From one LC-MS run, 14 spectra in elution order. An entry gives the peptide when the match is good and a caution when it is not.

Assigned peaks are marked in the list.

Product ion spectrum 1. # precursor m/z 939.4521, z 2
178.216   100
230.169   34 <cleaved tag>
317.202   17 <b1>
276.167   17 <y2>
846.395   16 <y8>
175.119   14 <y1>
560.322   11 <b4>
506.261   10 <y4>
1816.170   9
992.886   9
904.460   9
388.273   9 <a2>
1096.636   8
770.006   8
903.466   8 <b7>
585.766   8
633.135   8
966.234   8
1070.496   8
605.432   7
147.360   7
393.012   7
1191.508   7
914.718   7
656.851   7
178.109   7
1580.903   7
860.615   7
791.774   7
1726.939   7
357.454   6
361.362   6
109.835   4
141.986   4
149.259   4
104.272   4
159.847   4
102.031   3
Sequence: [+229.1629]-SVGSLDDEPGGETETR
Estimated confidence: 90%
Close rivals: none close
PTMs: a TMT 6/10/11-plex tag on the N-terminus; Precursor error: +2.3 ppm; Species: Mus musculus

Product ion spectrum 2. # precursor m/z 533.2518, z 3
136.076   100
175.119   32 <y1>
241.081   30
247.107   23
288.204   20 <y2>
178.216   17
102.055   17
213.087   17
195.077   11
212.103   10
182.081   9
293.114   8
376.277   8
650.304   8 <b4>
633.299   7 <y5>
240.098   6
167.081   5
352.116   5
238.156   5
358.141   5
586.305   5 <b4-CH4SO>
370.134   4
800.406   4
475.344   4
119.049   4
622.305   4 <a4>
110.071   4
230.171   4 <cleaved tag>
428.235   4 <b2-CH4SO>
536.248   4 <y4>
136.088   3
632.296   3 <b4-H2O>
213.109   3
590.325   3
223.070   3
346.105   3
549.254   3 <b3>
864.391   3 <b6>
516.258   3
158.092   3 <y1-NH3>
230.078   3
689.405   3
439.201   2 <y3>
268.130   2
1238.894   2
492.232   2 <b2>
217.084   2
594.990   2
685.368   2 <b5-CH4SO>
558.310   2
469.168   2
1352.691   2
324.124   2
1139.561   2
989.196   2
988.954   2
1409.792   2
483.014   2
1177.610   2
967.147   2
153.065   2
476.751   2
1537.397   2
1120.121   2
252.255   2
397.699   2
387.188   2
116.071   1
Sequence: [+229.1629]-M[+15.9949]DGTVDTPPC[+47.9847]LR
Estimated confidence: 90%
Close rivals: none close
PTMs: a TMT 6/10/11-plex tag on the N-terminus, oxidation on M1 and trioxidation on C10; Precursor error: +0.6 ppm; Species: Mus musculus

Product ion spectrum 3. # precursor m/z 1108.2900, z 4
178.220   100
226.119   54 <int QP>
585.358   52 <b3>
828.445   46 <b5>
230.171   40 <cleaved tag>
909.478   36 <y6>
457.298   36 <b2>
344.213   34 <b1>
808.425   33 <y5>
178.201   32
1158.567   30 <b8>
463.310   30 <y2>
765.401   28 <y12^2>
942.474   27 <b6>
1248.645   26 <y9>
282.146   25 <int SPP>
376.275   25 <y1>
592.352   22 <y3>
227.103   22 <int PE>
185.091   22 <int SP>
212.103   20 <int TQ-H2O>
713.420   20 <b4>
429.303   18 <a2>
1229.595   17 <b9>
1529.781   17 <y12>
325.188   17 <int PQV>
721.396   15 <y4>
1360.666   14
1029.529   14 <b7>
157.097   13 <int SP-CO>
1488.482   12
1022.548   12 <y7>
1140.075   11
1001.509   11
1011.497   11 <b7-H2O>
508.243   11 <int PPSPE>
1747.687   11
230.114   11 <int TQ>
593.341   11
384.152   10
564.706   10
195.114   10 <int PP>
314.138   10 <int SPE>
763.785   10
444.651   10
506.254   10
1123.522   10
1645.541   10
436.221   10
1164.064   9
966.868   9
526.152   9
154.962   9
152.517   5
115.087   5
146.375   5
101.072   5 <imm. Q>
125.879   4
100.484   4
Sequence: [+229.1629]-NIQQDNSEAGTQPQVQTDGQQTSQSPPSPELTSEESK[+229.1629] as its M+1 isotope
Estimated confidence: 98%
Close rivals: none close
PTMs: a TMT 6/10/11-plex tag on the N-terminus and a TMT 6/10/11-plex tag on K37; Species: Mus musculus

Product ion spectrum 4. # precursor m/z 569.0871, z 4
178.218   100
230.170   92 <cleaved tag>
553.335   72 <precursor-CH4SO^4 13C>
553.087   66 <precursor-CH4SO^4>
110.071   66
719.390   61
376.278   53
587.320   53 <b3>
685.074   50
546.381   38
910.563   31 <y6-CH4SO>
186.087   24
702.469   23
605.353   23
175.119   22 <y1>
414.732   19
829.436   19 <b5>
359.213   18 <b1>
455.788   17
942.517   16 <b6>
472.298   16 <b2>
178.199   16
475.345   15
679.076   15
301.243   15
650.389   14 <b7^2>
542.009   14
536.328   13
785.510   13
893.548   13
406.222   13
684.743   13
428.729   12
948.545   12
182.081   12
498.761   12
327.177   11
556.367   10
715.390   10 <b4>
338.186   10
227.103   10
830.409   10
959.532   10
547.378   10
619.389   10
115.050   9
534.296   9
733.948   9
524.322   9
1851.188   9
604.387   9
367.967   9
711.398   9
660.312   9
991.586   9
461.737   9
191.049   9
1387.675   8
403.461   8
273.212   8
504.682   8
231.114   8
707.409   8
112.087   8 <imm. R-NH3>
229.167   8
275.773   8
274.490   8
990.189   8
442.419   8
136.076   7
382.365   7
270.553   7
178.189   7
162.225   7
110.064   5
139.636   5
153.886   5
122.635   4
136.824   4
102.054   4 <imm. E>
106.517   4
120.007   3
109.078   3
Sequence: [+229.1629]-ELDQNLK[+229.1629]PTK[+229.1629]PM[+15.9949]R
Estimated confidence: 80%
Close rivals: none close

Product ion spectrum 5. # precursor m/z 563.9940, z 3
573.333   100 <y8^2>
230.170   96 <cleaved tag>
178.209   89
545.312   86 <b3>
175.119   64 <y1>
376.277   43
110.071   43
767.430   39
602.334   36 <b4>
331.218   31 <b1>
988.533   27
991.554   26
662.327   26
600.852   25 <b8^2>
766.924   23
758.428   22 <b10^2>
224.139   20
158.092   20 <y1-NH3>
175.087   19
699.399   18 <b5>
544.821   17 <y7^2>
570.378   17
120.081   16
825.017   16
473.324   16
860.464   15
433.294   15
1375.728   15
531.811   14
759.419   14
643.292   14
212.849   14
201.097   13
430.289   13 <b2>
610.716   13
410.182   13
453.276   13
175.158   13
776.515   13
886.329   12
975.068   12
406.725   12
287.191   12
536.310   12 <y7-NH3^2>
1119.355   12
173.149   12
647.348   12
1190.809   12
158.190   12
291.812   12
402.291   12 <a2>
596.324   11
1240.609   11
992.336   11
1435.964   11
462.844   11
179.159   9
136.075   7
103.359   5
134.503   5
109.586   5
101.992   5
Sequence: [+229.1629]-TVDGPSGK[+229.1629]LW[+15.9949]R
Estimated confidence: 70%
Close rivals: none close

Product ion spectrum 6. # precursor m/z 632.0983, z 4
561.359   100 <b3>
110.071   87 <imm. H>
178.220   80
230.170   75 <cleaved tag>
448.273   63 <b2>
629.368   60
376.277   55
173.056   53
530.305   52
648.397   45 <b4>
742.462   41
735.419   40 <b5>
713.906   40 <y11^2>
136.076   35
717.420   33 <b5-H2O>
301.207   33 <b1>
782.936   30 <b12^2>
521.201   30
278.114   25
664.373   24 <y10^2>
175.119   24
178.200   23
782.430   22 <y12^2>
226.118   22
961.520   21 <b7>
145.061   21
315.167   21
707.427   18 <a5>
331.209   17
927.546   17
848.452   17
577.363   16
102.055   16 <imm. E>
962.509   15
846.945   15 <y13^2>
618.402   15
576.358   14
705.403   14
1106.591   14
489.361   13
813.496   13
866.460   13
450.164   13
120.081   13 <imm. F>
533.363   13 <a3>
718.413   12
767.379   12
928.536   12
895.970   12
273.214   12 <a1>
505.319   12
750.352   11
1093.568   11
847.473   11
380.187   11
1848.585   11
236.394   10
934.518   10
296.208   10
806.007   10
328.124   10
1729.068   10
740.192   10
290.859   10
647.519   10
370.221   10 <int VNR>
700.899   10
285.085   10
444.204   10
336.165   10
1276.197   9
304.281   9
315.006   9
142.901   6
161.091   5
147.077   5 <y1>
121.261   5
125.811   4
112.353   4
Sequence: [+229.1629]-AFLSSPEHVNRPINGN[+0.9840]GK[+229.1629]Q as its M+1 isotope
Estimated confidence: 35%
Close rivals: [+229.1629]-AFLSSPEHVNRPINGNGK[+229.1629]Q[+0.9840] as its M+1 isotope - 10%; [+229.1629]-AFLSSPEHVNRPIN[+0.9840]GNGK[+229.1629]Q as its M+1 isotope - 5%

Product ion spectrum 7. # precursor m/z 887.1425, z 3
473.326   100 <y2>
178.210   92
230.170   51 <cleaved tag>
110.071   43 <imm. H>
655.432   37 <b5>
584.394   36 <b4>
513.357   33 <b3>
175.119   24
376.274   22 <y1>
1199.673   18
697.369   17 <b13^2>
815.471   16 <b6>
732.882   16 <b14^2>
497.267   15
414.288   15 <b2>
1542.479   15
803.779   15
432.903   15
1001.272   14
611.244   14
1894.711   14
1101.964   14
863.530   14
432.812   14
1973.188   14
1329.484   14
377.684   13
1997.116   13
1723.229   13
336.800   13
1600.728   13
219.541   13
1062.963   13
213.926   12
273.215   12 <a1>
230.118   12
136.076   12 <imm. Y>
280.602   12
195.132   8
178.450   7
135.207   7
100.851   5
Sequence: [+229.1629]-ALVAAC[+57.0215]AAGGQGHAM[+15.9949]IVEAYPK[+229.1629]
Estimated confidence: 90%
Close rivals: none close
PTMs: a TMT 6/10/11-plex tag on the N-terminus, carbamidomethylation on C6, oxidation on M15 and a TMT 6/10/11-plex tag on K22; Precursor error: +1.1 ppm; Species: Mus musculus

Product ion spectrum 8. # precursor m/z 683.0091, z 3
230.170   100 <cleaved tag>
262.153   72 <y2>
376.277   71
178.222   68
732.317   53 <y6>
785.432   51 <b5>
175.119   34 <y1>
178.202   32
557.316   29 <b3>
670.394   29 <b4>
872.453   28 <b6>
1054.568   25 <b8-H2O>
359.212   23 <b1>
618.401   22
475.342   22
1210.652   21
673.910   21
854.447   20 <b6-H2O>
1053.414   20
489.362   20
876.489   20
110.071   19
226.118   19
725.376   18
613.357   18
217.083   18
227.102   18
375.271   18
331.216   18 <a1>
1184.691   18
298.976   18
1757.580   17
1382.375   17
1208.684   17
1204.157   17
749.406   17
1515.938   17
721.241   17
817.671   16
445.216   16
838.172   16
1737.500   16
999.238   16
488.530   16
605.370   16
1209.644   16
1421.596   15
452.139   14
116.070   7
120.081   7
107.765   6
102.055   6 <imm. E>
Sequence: [+229.1629]-EPTLDSISELPEEDSR as its M+1 isotope
Estimated confidence: 99%
Close rivals: none close
PTMs: a TMT 6/10/11-plex tag on the N-terminus; Species: Mus musculus

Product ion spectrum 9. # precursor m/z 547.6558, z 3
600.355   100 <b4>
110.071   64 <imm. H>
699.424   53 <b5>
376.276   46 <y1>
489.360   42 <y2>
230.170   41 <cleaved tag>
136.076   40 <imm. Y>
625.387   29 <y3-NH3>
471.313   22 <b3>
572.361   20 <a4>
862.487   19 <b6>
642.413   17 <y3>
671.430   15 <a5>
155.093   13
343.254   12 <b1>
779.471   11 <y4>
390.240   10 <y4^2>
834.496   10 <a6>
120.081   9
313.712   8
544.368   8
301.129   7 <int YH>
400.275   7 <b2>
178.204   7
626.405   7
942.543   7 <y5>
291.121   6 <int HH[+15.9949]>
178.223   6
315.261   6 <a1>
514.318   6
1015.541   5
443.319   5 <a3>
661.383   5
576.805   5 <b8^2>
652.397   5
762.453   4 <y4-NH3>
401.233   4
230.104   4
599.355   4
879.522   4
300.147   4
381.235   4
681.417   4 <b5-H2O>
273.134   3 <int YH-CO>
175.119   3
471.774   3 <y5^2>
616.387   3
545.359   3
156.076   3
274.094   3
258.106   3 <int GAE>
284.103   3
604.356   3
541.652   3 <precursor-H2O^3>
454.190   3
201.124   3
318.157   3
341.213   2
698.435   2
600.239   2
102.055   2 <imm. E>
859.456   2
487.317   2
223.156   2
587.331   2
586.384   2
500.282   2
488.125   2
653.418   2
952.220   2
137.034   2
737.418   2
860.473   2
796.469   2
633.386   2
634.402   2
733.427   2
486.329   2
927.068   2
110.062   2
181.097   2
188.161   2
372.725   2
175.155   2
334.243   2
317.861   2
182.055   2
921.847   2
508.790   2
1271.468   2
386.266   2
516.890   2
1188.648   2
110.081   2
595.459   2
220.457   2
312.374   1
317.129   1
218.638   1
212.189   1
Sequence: [+229.1629]-IGAEVYHH[+15.9949]LK[+229.1629]
Estimated confidence: 65%
Close rivals: [+229.1629]-IGAEVYH[+15.9949]HLK[+229.1629] - 10%

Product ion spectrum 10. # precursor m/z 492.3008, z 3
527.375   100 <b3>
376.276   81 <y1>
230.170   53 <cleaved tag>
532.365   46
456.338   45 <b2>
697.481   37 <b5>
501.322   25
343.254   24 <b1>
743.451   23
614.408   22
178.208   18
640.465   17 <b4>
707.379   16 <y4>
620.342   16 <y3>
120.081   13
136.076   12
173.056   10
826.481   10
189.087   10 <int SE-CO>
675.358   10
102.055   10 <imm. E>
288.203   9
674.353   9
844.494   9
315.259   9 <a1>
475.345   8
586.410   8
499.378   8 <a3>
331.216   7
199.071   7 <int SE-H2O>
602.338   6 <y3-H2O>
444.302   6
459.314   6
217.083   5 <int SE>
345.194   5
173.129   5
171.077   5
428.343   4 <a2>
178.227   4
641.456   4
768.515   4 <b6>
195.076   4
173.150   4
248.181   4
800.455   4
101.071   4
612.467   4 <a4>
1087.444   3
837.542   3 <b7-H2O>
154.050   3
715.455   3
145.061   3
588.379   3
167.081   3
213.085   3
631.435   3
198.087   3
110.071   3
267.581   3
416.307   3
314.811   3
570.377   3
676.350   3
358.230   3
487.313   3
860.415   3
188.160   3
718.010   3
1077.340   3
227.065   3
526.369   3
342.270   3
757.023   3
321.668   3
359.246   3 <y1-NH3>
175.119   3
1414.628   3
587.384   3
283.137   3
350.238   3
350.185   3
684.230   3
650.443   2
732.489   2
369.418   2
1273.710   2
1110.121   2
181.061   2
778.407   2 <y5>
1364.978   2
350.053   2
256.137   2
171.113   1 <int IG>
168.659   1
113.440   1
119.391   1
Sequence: [+229.1629]-ILAIGASEDK[+229.1629]
Estimated confidence: 99%
Close rivals: none close
PTMs: a TMT 6/10/11-plex tag on the N-terminus and a TMT 6/10/11-plex tag on K10; Precursor error: -0.2 ppm; Species: Mus musculus

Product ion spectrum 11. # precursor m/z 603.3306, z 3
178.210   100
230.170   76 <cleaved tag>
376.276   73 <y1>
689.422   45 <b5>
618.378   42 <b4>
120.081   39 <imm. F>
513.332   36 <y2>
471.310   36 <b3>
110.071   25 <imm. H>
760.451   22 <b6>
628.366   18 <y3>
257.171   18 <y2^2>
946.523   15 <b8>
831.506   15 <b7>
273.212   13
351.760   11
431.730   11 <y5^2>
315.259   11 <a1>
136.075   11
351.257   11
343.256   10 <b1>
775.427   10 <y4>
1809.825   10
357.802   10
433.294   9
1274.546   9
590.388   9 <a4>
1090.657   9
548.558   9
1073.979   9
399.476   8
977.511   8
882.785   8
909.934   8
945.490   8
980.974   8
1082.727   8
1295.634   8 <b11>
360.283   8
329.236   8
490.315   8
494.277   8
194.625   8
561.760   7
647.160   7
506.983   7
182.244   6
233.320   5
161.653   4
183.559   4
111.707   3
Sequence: [+229.1629]-IGAFAAADSFDHK[+229.1629]
Estimated confidence: 99%
Close rivals: none close
PTMs: a TMT 6/10/11-plex tag on the N-terminus and a TMT 6/10/11-plex tag on K13; Precursor error: +1.6 ppm; Species: Mus musculus

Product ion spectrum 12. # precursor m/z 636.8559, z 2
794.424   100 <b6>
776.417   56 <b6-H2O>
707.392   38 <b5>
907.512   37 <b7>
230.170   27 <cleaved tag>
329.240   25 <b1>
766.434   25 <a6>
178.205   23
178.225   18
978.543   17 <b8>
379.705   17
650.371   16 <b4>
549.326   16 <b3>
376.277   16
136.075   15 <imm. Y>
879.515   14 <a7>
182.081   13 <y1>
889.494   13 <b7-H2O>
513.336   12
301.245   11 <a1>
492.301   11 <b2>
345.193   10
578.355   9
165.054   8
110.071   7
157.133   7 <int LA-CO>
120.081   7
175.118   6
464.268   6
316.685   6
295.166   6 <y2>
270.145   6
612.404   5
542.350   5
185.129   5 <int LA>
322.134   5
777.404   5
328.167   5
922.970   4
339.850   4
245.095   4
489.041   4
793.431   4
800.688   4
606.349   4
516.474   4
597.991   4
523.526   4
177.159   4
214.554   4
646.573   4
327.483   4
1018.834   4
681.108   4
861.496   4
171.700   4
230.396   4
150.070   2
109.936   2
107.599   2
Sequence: [+229.1629]-VYGTGSLALY
Estimated confidence: 99%
Close rivals: none close
PTMs: a TMT 6/10/11-plex tag on the N-terminus; Precursor error: +0.6 ppm; Species: Mus musculus

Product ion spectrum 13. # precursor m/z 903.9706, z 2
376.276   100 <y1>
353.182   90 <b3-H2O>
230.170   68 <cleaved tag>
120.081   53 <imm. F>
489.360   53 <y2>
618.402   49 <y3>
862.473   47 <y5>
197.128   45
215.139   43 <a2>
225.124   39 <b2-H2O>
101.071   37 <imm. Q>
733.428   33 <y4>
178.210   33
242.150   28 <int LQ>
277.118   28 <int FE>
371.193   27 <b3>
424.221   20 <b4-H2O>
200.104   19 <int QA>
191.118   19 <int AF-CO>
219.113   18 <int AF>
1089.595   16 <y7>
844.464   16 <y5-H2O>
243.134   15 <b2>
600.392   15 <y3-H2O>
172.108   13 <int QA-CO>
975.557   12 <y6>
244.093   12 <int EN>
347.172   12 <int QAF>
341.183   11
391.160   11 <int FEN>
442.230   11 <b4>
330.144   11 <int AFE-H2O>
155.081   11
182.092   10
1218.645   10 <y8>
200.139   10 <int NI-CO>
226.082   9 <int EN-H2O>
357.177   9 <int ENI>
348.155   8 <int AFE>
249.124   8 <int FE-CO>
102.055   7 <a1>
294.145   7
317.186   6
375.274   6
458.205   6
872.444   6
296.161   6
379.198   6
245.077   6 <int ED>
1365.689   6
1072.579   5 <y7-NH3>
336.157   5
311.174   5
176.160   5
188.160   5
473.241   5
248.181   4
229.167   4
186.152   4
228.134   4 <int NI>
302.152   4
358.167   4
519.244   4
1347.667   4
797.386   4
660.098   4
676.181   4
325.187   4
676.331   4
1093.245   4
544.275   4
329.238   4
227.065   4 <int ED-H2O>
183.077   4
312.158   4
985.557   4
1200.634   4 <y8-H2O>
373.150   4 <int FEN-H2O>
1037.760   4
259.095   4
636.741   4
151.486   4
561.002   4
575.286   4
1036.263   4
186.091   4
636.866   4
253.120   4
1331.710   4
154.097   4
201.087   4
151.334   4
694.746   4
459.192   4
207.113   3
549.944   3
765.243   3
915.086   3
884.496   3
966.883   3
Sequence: ELQAFENIEDEIK[+229.1629]
Estimated confidence: 99%
Close rivals: none close
PTMs: a TMT 6/10/11-plex tag on K13; Precursor error: +0.9 ppm; Species: Mus musculus

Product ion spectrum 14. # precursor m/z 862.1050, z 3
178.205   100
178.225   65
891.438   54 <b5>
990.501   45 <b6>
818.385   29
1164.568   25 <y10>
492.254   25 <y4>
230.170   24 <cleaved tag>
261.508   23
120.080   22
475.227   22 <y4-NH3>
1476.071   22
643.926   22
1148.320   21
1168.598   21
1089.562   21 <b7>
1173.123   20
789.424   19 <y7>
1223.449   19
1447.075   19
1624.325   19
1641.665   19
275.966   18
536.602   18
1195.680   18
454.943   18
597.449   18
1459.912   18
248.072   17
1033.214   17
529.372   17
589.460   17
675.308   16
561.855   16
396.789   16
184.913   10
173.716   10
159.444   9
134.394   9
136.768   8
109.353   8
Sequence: [+229.1629]-W[+31.9898]VDTQVVLAM[+15.9949]PYDTPVPGYR
Estimated confidence: 35%
Close rivals: none close

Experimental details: The sample originates from Mus musculus. The sample: run type: fraction series; material: tibialis anterior muscle. The protease here was trypsin. The mass spectrometer used was LTQ Orbitrap Elite, with HCD as the fragmentation method.